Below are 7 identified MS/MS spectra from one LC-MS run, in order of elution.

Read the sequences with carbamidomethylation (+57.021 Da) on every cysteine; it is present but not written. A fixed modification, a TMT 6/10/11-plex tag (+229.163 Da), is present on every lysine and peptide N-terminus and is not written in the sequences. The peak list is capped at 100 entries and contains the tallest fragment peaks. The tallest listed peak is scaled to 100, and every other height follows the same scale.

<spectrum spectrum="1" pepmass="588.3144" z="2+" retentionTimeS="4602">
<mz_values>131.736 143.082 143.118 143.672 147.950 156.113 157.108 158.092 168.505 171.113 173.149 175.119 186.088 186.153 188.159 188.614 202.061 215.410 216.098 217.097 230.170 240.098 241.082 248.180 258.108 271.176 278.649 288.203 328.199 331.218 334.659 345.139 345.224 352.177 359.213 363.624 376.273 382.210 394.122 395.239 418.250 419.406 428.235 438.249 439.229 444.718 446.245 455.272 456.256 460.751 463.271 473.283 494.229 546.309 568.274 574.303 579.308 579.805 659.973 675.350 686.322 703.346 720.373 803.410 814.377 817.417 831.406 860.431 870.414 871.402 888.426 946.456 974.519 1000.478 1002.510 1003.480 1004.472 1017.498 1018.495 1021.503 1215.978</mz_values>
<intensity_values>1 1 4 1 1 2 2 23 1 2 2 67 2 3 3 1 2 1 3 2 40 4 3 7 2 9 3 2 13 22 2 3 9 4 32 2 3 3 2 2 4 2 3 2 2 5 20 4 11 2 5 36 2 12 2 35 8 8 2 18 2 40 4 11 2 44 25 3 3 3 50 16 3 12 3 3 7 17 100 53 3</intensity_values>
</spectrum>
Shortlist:
1. ESQEQGLR: firm
Modifications: only the fixed ones
Formula: C45[13C]4H83N14[15N]O18
Peak annotations:
175.119  y1
888.426  b6
817.417  y7
703.346  b4
230.170  tag ion
473.283  y4
574.303  b3
359.213  b1
831.406  b5
158.092  y1-NH3
331.218  a1
446.245  b2
675.350  a4
328.199  y3-NH3
546.309  a3
803.410  a5
456.256  y4-NH3
271.176  y2-NH3
345.224  y3
579.805  p-NH3^2
579.308  p-H2O^2
418.250  a2
143.118  internal-GL-CO
240.098  internal-QE-H2O
455.272  y4-H2O
216.098  internal-SQ
860.431  a6
428.235  b2-H2O
870.414  b6-H2O
345.139  internal-SQE
871.402  b6-NH3
171.113  internal-GL
686.322  b4-NH3
814.377  b5-NH3
157.108  y1-H2O
288.203  y2
186.088  internal-QG
258.108  internal-QE

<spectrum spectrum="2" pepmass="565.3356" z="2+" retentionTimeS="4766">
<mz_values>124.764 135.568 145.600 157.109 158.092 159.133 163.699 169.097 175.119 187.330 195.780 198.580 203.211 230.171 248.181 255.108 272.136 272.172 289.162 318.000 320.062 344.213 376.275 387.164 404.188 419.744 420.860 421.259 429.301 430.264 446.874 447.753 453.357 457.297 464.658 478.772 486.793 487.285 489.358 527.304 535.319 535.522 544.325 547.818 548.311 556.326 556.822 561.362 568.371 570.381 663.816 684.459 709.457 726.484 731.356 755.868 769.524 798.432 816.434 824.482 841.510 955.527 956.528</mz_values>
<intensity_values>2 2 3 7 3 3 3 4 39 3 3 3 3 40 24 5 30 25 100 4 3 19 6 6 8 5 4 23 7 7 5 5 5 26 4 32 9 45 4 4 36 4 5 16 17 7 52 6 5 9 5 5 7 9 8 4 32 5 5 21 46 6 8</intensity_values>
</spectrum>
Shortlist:
1. NLIRDNR: firm
Modifications: only the fixed ones
Formula: C44[13C]4H85N16[15N]O14
Peak annotations:
289.162  y2
556.822  p-NH3^2
841.510  b5
230.171  tag ion
175.119  y1
272.136  y2-NH3
457.297  b2
421.259  b5^2
824.482  b5-NH3
344.213  b1
570.381  b3
726.484  b4
404.188  y3
709.457  b4-NH3
556.326  p-H2O^2
157.109  y1-H2O
429.301  a2
387.164  y3-NH3
158.092  y1-NH3

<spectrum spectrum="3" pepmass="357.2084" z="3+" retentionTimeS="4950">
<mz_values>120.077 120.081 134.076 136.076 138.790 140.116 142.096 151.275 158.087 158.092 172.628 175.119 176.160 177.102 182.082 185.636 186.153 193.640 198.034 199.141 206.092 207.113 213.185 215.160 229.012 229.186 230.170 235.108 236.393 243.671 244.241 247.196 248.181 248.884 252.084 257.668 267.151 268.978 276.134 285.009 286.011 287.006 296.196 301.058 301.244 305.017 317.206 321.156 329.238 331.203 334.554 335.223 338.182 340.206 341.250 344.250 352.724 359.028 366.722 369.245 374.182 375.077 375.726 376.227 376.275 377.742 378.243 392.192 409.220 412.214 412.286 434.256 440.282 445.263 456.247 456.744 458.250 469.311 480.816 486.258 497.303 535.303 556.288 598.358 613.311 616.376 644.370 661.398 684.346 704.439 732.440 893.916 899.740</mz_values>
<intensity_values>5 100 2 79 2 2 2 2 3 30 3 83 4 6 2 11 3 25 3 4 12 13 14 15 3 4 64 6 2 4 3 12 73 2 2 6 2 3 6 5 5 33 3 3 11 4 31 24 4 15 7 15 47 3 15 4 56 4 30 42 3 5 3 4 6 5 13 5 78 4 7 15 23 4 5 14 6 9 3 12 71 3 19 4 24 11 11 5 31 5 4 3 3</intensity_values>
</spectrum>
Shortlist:
1. RAGFAYR: firm
Modifications: only the fixed ones
Formula: C46[13C]4H77N14[15N]O11
Peak annotations:
120.081  Imm-F
175.119  y1
136.076  Imm-Y
409.220  y3
497.303  b3-NH3
230.170  tag ion
338.182  y2
684.346  y6
158.092  y1-NH3
366.722  b5^2
193.640  b1^2
613.311  y5
321.156  y2-NH3
440.282  b2-NH3
556.288  y4
331.203  b4^2
207.113  internal-AY-CO
644.370  b4-NH3
257.668  b3^2
235.108  internal-AY
276.134  internal-AGF
704.439  a5
392.192  y3-NH3
661.398  b4
732.440  b5

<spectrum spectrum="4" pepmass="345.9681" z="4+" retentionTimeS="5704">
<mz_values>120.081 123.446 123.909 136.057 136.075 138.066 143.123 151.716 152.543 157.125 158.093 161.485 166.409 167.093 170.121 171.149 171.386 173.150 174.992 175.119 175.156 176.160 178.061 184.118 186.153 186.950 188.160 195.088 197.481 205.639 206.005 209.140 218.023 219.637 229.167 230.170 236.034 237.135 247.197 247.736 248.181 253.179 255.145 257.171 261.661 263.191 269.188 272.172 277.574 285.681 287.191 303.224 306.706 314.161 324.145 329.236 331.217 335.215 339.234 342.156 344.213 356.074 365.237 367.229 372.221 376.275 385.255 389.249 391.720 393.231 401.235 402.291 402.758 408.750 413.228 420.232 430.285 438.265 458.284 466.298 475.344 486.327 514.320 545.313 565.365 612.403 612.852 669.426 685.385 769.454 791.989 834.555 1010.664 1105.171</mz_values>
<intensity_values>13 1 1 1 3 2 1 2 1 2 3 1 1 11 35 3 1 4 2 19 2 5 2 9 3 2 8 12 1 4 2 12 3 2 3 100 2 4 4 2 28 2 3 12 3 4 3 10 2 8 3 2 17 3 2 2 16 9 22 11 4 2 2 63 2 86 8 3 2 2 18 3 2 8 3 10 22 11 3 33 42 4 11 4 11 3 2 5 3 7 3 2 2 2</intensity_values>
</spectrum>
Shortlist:
1. HVVFGHVK: firm
Modifications: only the fixed ones
Formula: C60[13C]8H107N15[15N]2O13
Peak annotations:
230.170  tag ion
376.275  y1
367.229  b1
475.344  y2
466.298  b2
339.234  a1
306.706  y3^2
120.081  Imm-F
565.365  b3
342.156  internal-FGH
335.215  y4^2
184.118  b1^2
408.750  y5^2
769.454  b5
669.426  y4
458.284  y6^2
612.403  y3

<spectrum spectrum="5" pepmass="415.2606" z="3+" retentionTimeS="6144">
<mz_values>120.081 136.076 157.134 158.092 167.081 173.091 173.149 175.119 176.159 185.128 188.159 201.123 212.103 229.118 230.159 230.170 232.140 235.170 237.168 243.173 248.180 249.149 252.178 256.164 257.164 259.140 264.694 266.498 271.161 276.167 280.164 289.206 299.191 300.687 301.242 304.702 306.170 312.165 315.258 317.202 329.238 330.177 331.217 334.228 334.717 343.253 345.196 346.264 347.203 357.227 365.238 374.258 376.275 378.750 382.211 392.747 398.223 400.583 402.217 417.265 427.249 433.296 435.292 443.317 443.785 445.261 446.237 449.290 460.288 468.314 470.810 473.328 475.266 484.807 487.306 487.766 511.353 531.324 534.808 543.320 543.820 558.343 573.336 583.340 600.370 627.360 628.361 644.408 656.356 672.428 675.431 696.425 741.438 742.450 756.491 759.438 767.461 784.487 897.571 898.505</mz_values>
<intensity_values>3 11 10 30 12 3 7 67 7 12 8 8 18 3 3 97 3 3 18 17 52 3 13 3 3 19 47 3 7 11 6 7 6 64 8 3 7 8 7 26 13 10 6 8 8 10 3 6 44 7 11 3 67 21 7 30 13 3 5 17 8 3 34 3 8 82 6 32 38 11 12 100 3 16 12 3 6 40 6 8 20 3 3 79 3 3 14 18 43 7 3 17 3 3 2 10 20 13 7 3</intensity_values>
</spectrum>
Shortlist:
1. VRDIAIATR: firm
Modifications: only the fixed ones
Formula: C51[13C]4H99N16[15N]O15
Peak annotations:
230.170  tag ion
583.340  b3-NH3
175.119  y1
300.687  b3^2
347.203  y3
531.324  y5
460.288  y4
449.290  b6^2
158.092  y1-NH3
392.747  b5^2
767.461  b5-NH3
259.140  y2-NH3
644.408  y6
696.425  b4-NH3
243.173  b2^2
484.807  b7^2
329.238  b1
784.487  b5
276.167  y2
468.314  b2-NH3
759.438  y7
330.177  y3-NH3
301.242  a1
357.227  b4^2
897.571  b6
257.164  y5-H2O^2
898.505  y8-NH3
256.164  internal-AIA
600.370  b3
756.491  a5

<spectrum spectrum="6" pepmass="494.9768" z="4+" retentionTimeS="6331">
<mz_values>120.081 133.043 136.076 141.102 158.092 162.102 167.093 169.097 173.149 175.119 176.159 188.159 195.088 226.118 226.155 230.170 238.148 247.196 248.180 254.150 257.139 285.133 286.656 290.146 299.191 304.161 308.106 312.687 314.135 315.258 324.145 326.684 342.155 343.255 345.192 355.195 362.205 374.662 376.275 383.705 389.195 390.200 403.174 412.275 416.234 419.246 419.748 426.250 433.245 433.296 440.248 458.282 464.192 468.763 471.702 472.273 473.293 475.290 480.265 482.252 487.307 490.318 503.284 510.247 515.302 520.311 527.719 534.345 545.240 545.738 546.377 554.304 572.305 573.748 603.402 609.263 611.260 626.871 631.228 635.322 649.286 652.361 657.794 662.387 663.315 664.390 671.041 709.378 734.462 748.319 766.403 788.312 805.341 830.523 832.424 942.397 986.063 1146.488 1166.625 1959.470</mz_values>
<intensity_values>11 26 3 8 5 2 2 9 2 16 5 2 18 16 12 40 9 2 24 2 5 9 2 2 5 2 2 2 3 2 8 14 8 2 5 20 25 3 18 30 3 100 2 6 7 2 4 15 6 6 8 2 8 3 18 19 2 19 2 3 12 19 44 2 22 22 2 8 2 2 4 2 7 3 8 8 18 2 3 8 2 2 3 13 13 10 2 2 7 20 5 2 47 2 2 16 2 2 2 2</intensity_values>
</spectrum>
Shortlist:
1. CLCPAGFHGHFCER: firm
Modifications: only the fixed ones
Formula: C82[13C]4H126N25[15N]O22S3
Peak annotations:
390.200  b1
805.341  y6
503.284  b2
230.170  tag ion
133.043  Imm-C(cam)
362.205  a1
748.319  y5
475.290  a2
195.088  internal-HG
471.702  y7^2
611.260  y4
226.118  internal-PAG
942.397  y7
175.119  y1
663.315  b3
120.081  Imm-F
285.133  internal-FH
169.097  internal-PA
141.102  internal-PA-CO
342.155  internal-GFH
635.322  a3
609.263  y10^2
464.192  y3
257.139  internal-FH-CO
158.092  y1-NH3
573.748  y9^2
657.794  y11^2
374.662  y5^2
403.174  y6^2
308.106  internal-FC
545.738  y8^2 iso1
1146.488  y9
167.093  internal-HG-CO
788.312  y6-NH3
545.240  y8^2
649.286  y11-NH3^2
304.161  y2
510.247  internal-PAGFH
Likely interfering peptide: EGVHGGLINK [z=3] - y1 376.275, b2 416.234, y2 490.318, b3 515.302, y3 603.402, b4 652.361, b5 709.378, b6 766.403, y6 830.523

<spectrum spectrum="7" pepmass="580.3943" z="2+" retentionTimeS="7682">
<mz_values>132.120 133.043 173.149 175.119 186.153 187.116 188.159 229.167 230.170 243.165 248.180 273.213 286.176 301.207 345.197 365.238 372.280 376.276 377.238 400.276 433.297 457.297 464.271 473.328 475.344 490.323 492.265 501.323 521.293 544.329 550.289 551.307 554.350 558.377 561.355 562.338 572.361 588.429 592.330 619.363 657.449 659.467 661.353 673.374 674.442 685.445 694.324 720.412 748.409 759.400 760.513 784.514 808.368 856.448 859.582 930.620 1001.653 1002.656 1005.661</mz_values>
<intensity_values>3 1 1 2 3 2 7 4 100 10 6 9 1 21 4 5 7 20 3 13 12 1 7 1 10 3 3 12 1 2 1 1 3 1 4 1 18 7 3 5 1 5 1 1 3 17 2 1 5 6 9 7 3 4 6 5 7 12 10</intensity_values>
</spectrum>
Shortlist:
1. AVTALVK: firm
Modifications: only the fixed ones
Formula: C48[13C]8H100N10[15N]2O13
Peak annotations:
230.170  tag ion
301.207  b1
376.276  y1
572.361  b4
685.445  b5
400.276  b2
501.323  b3
475.344  y2
760.513  y5
273.213  a1
784.514  b6
588.429  y3
372.280  a2
859.582  y6
659.467  y4
554.350  b4-H2O
657.449  a5
286.176  internal-TAL
473.328  a3
Likely interfering peptide: FLEEHPGGEEVLR [z=3] - y1 175.119, b2 490.323, b3 619.363, b4 748.409, y7 759.400, y8 856.448

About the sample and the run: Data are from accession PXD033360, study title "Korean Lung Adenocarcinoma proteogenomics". The sample derives from Homo sapiens. Peptides were generated by digestion with trypsin. How were the spectra acquired? On Q Exactive, using HCD.